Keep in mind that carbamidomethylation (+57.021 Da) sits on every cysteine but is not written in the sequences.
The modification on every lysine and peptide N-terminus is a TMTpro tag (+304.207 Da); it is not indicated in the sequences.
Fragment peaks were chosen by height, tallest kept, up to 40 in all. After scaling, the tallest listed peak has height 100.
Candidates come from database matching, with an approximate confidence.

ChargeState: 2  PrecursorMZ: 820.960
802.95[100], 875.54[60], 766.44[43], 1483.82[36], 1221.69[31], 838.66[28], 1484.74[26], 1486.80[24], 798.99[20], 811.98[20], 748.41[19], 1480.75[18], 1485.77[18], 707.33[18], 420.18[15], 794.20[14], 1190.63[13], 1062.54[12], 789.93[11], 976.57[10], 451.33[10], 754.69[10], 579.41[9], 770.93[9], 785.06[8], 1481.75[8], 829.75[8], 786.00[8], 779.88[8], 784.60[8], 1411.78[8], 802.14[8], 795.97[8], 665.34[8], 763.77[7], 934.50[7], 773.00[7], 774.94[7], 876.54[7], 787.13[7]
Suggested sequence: DGSTTPAGAQK (firm, 99%)
Mods: only the fixed ones | Intensity explained: 41% | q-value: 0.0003 | Protein: SD-repeat containing protein B domain-containing protein (KY5_0206c, A0A291Q152) | Neutral mass: 1639.905 Da | Residues the ladder does not order: G2-T4, P6-A7, G8-A9
Matched peaks: [(875.54, "y6"), (766.44, "b5"), (1221.69, "y10"), (811.98, "precursor-18^2+"), (748.41, "b5-18"), (707.33, "y4"), (420.18, "b1"), (1190.63, "b10"), (1062.54, "b9"), (976.57, "y7"), (451.33, "y1"), (579.41, "y2"), (665.34, "b4"), (934.50, "b7"), (876.54, "y6 13C")]

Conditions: Biological source: Streptomyces formicae. The sample: material: whole-cell biomass; medium: SFM agar; time: 5 days growth. Protein cleavage by trypsin. The peptide ions were fragmented by CID; the mass spectrometer was Orbitrap Eclipse. The fragment scans are low resolution (about ±0.5 m/z).